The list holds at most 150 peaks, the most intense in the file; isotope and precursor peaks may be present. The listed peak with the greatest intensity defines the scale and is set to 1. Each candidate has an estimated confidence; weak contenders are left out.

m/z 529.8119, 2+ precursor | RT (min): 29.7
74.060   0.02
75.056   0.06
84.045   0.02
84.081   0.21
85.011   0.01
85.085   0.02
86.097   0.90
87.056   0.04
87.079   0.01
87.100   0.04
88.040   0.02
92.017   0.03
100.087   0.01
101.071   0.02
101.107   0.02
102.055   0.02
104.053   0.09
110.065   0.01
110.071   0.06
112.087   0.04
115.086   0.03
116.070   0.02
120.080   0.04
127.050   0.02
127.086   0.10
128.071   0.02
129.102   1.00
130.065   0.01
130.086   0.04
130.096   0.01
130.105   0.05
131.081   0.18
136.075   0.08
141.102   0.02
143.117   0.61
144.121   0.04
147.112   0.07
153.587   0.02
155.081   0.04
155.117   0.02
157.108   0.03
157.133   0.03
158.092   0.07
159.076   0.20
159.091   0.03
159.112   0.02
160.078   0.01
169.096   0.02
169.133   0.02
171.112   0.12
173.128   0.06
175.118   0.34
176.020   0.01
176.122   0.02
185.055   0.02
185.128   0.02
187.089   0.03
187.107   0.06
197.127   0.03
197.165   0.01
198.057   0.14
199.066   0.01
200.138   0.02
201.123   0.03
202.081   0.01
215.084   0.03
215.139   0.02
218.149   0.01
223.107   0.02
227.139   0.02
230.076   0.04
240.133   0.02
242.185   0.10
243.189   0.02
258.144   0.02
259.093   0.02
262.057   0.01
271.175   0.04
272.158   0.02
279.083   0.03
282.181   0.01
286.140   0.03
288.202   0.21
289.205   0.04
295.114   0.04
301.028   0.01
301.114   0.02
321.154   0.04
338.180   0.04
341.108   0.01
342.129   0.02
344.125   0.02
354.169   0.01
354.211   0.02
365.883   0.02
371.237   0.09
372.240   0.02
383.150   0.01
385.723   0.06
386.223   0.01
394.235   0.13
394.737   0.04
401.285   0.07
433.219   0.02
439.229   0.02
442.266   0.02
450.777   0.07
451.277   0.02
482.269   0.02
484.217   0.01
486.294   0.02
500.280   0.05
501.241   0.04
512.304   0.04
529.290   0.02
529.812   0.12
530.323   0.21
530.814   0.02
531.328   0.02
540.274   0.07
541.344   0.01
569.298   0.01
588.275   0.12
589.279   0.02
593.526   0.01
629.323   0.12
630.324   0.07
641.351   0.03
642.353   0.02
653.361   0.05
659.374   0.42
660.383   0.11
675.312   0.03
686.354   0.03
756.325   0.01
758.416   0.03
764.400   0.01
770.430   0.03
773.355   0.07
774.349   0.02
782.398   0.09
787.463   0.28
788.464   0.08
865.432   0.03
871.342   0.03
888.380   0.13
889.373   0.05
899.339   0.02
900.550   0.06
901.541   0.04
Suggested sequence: SALKEELLR 99%
Molecular formula: C46H83N13O15; Precursor mass error: -3.7 ppm; Bond coverage: 7 of 8; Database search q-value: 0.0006; Protein: CHASE3 domain-containing protein (NITMOv2_4532, A0A0K2GJ01); Taxon: Nitrospira moscoviensis; Stretches of unproven order: none
Peak labels: 84.045 -> imm(E-H2O); 84.081 -> imm(K-NH3); 85.085 -> imm(K-NH3) isotope; 86.097 -> imm(L/I); 87.100 -> imm(L/I) isotope; 101.107 -> imm(K); 102.055 -> imm(E); 112.087 -> imm(R-NH3); 131.081 -> a2; 157.108 -> y1-H2O; 158.092 -> y1-NH3; 159.076 -> b2; 160.078 -> b2 isotope; 175.118 -> y1; 176.122 -> y1 isotope; 271.175 -> y2-NH3; 272.158 -> b3; 288.202 -> y2; 289.205 -> y2 isotope; 385.723 -> y6-NH3++; 386.223 -> y6-NH3++ isotope; 394.235 -> y6++; 394.737 -> y6++ isotope; 401.285 -> y3; 442.266 -> y7-NH3++; 450.777 -> y7++; 451.277 -> y7++ isotope; 486.294 -> y8++; 529.812 -> precursor++; 659.374 -> y5; 660.383 -> y5 isotope; 770.430 -> y6-NH3; 787.463 -> y6; 788.464 -> y6 isotope; 900.550 -> y7
Looks chimeric with: GIDNASYYR (2+, m/z 529.75): 171.112 -> b2; 286.140 -> b3; 338.180 -> y2; 501.241 -> y3; 588.275 -> y4; 773.355 -> y6; 888.380 -> y7

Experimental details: Source organism: Nitrospira moscoviensis. Experimental condition: run type: fraction series; strain: M-1; genome: NZ_CP011801.1; material: cells; medium: NOB mineral salts medium with nitrite; setting: membrane bioreactor, steady state; extract: soluble protein fraction, high pH reversed-phase fractionated; fraction: high pH fraction 3. The sample was digested using trypsin. Instrument = Q Exactive.